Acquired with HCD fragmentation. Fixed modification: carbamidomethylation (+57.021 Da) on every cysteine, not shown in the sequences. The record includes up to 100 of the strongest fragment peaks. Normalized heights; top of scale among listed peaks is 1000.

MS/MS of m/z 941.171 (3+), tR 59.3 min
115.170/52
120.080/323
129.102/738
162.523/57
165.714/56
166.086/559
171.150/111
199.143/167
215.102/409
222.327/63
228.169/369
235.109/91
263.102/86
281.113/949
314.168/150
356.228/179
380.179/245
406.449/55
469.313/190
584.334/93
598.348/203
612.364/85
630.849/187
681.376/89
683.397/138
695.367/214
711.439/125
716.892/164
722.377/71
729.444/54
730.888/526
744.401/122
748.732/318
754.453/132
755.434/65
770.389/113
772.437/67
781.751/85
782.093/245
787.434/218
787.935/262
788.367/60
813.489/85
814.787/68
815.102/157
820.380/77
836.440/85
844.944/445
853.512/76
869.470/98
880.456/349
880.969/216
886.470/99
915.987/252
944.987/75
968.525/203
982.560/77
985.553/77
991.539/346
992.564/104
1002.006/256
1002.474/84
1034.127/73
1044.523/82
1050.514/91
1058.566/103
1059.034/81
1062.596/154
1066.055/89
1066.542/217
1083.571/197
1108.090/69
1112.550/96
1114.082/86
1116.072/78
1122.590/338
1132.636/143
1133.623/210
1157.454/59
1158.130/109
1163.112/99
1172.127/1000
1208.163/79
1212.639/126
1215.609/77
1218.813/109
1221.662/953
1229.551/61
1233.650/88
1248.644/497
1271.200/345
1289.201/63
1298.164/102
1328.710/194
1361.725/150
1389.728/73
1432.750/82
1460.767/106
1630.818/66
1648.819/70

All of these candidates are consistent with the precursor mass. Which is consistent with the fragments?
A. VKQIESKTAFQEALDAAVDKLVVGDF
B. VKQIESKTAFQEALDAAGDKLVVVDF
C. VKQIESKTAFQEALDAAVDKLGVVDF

Option B: VKQIESKTAFQEALDAAGDKLVVVDF.

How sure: 99%
Matched peaks: [(166.086, "y1"), (281.113, "y2"), (380.179, "y3"), (991.539, "y9"), (1062.596, "y10"), (1133.623, "y11"), (1248.644, "y12"), (1361.725, "y13"), (681.376, "y13^2"), (1432.750, "y14"), (716.892, "y14^2"), (1233.650, "y23^2"), (228.169, "b2"), (356.228, "b3"), (469.313, "b4"), (598.348, "b5"), (813.489, "b7"), (985.553, "b9"), (1132.636, "b10"), (630.849, "b11^2"), (1389.728, "b12"), (695.367, "b12^2"), (1460.767, "b13"), (730.888, "b13^2"), (787.434, "b14^2"), (844.944, "b15^2"), (880.456, "b16^2"), (915.987, "b17^2"), (1002.006, "b19^2"), (1066.055, "b20^2"), (1122.590, "b21^2"), (1172.127, "b22^2"), (1221.662, "b23^2"), (1271.200, "b24^2"), (1328.710, "b25^2"), (263.102, "y2-18"), (968.525, "b9-17"), (722.377, "b13-17^2"), (836.440, "b15-17^2"), (1114.082, "b21-17^2"), (1163.112, "b22-18^2"), (1212.639, "b23-18^2"), (171.150, "internal-VV-28"), (199.143, "internal-VV"), (215.102, "internal-VD"), (314.168, "internal-EAL"), (120.080, "imm(F)"), (787.935, "b14^2 iso1")]